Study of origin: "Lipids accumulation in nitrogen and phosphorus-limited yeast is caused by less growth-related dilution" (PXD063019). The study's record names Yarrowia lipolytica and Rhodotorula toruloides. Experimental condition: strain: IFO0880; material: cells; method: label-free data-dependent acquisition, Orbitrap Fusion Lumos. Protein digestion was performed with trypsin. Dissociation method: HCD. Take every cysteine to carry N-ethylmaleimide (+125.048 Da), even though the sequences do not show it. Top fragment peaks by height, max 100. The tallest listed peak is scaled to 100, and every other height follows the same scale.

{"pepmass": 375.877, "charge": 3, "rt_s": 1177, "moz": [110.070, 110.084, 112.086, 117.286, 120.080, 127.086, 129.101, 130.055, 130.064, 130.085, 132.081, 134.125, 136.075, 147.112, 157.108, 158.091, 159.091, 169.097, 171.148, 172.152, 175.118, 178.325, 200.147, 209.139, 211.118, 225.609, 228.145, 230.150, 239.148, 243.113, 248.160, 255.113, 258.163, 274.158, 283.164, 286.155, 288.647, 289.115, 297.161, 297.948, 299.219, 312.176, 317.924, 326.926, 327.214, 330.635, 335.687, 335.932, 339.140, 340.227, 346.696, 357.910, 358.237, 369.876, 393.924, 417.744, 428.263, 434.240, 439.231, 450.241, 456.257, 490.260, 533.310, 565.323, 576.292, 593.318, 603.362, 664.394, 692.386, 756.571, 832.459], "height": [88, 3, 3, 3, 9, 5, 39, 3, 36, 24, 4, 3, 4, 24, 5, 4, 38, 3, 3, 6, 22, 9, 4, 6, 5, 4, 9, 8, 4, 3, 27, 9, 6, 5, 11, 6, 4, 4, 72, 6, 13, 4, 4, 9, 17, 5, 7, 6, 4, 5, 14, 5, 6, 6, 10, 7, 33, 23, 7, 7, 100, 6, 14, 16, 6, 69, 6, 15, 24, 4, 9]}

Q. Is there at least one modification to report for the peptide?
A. No, none to report.

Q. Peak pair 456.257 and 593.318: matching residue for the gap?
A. Spacing 137.061 -> histidine (H), residue mass 137.059.

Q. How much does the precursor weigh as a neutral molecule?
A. 1124.609 Da, the result of (m/z minus 1.00728) times 3.

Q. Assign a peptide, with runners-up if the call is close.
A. RAVEHVWTK (prob. 99%)

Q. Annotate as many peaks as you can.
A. 110.07 immonium H, 112.09 immonium R-17, 129.10 y1-18, 130.09 y1-17, 147.11 y1, 159.09 immonium W, 211.12 b2-17, 228.15 b2, 230.15 y2-18, 248.16 y2, 258.16 int(VW-28), 286.16 int(VW), 288.65 b5-17(2+), 297.16 b5(2+), 299.22 a3, 327.21 b3, 335.69 y5(2+), 346.70 b6(2+), 369.88 p-18(3+), 428.26 a4, 434.24 y3, 439.23 b4-17, 456.26 b4, 490.26 b8(2+), 533.31 y4, 565.32 a5, 576.29 b5-17, 593.32 b5, 664.39 a6, 692.39 b6

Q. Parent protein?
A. PCI domain-containing protein (FGENESH: predicted gene_11.246, A0A0K3CJN9, Rhodotorula toruloides), residues 813 to 821; it is shared, with other genes numbering 2.

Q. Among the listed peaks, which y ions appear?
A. y1, y2, y3, y4 and y5.